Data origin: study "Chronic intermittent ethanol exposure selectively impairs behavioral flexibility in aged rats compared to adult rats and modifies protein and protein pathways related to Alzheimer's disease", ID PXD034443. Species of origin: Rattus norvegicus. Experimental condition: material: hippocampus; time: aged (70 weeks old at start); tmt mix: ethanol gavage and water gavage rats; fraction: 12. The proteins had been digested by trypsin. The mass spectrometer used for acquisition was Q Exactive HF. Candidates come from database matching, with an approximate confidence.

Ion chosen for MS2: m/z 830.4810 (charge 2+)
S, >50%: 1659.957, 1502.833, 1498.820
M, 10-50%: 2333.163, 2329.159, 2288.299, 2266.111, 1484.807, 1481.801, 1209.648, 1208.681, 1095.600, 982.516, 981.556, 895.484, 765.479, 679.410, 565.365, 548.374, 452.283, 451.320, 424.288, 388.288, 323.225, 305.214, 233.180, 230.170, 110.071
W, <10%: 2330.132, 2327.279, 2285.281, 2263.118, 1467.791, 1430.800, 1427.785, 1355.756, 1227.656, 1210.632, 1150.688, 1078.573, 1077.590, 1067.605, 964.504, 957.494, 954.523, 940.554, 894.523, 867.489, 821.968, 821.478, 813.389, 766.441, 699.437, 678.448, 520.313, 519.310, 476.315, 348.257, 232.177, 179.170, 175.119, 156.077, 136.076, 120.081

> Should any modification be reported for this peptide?
Yes (a TMTpro tag on the N-terminus and a TMTpro tag on K9).

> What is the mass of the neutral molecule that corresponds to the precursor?
Multiplying (m/z − 1.00728) by 2 gives a neutral mass of 1658.947 Da.

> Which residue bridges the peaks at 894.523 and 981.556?
They sit 87.033 apart, and that matches serine (S) (residue mass 87.032).

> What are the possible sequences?
(+304.21)-FLNSESINK(+304.21)
P(correct): 0.99

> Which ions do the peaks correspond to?
imm(F) (120.081), whole tag (305.214), a(1) (424.288), y(1) (451.320), b(1) (452.283), b(2) (565.365), y(3) (678.448), b(3) (679.410), y(4) (765.479), b(4) (766.441), p-H2O^2+ (821.478), p-NH3^2+ (821.968), a(5) (867.489), y(5) (894.523), b(5) (895.484), a(6) (954.523), b(6)-H2O (964.504), y(6) (981.556), b(6) (982.516), a(7) (1067.605), b(7)-H2O (1077.590), b(7)-NH3 (1078.573), b(7) (1095.600), y(8) (1208.681), b(8) (1209.648), p (1659.957)

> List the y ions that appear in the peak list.
y1, y3, y4, y5, y6 and y8.

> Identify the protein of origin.
Erbin (Erbin, A0A8I6AE43), residues 810 to 818 (other genes whose proteins hold it: 1).

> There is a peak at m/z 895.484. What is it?
m/z 895.484 is identified as b(5), representing the first 5 residues (FLNSE), charge 1+.